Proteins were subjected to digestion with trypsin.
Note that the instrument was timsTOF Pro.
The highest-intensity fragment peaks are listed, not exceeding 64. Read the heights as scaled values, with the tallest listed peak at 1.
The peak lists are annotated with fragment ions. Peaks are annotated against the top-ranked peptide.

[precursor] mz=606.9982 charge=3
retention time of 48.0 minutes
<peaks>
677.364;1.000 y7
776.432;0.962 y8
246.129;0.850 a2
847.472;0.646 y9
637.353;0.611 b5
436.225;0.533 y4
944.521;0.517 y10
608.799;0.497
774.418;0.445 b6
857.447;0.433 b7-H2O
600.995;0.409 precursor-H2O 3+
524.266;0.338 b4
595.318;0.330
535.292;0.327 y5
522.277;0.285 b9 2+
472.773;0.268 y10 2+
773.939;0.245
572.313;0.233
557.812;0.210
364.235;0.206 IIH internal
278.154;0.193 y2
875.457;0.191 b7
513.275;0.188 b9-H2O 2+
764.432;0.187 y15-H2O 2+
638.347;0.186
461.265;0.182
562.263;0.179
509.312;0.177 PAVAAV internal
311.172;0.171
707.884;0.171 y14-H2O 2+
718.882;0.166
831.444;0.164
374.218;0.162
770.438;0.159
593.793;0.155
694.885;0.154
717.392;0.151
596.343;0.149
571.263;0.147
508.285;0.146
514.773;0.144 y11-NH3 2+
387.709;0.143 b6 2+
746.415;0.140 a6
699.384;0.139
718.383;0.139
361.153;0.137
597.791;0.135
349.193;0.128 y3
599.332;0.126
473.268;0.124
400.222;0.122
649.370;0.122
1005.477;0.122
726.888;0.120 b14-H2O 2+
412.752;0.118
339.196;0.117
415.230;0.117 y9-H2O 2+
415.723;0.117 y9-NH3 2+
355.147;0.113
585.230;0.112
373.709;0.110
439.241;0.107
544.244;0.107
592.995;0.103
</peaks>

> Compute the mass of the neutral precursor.
(m/z − 1.00728) × 3 = 1817.973 Da.

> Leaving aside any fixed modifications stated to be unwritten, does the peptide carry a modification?
Yes, the peptide has carbamidomethylation on C1.

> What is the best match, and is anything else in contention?
1. C[+57.0215]IIHLHTPAVAAVSAMK [firm, 99%]